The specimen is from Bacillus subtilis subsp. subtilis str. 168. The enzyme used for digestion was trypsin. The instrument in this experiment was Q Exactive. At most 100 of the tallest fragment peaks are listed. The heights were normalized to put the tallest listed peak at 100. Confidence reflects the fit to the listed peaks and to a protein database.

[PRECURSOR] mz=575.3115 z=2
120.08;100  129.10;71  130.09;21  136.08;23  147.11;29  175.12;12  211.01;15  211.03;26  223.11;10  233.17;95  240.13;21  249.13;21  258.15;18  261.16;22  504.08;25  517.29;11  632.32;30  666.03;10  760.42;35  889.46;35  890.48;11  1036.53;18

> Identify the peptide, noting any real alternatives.
IFEKDIQEK - 99%

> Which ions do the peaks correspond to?
120.08 is F immonium, 129.10 is y1-H2O, 130.09 is y1-NH3, 147.11 is y1, 233.17 is a2, 258.15 is y2-H2O, 261.16 is b2, 517.29 is y4, 632.32 is y5, 760.42 is y6, 889.46 is y7, 1036.53 is y8

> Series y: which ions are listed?
y1, y4, y5, y6, y7 and y8.

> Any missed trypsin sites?
1; cleavage was missed after K4.